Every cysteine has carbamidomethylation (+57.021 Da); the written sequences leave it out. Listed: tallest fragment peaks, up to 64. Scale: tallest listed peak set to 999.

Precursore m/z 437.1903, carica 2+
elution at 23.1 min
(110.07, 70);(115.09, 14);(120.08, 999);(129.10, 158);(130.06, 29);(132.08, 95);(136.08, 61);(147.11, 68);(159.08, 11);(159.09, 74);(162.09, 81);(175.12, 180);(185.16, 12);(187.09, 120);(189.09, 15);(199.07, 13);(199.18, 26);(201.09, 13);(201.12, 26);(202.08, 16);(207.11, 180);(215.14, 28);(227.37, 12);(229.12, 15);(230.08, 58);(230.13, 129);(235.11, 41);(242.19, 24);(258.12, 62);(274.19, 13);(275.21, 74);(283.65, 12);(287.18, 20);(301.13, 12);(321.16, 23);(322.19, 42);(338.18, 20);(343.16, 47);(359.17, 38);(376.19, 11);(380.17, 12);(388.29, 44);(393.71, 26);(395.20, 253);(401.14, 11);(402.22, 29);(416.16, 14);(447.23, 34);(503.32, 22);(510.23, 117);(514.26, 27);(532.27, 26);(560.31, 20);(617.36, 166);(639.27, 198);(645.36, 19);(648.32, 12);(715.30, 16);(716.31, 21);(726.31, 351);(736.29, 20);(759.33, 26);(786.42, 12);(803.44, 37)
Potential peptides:
- FSEDGYR, 99%
Calculated mass: 872.3664 Da
Intensity explained: 54%
Backbone bonds with an ion: 6 of 6
From protein: Frizzled-2 (FZD2, Q14332)
Residues: 310-316
Taxon: Homo sapiens
Neutral mass: 872.366 Da
Order taken from the database: none
Interpreted peaks: {"y1": 175.12, "y2": 338.18, "y3": 395.20, "y4": 510.23, "y5": 639.27, "y6": 726.31, "b2": 235.11, "y2-NH3": 321.16, "a2": 207.11, "immonium F": 120.08, "immonium Y": 136.08}
Apparently also in the isolation window: AWNDIKK [z=2] - y1 147.11, b2 258.12, y2 275.21, y3 388.29, y4 503.32, y5 617.36, y6 803.44

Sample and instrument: The sample is from Homo sapiens. Sample conditions: strain: ARPE-19; material: late endosomes; genotype: wild type. Digestion of the proteins employed trypsin. The mass spectrometer used for acquisition was Q Exactive HF.